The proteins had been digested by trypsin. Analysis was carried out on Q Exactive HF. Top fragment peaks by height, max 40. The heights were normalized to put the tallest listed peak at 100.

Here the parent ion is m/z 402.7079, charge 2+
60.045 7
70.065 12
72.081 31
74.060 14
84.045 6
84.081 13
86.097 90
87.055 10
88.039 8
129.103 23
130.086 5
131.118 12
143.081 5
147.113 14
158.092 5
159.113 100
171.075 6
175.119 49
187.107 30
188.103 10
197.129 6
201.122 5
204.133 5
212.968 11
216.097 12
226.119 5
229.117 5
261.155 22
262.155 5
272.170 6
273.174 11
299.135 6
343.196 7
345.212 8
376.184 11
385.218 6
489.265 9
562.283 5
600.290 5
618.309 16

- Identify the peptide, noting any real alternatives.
  SVEIDNK
Probability: 0.99

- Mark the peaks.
  159.113: a2 | 86.097: imm. L/I | 72.081: imm. V | 187.107: b2 | 129.103: y1-H2O | 261.155: y2 | 618.309: y5 | 147.113: y1 | 84.081: imm. K-NH3 | 376.184: y3 | 87.055: imm. N | 489.265: y4 | 88.039: imm. D | 60.045: a1 | 84.045: imm. E-H2O | 130.086: y1-NH3 | 201.122: int. VE-CO | 229.117: int. VE

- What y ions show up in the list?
  y1, y2, y3, y4 and y5.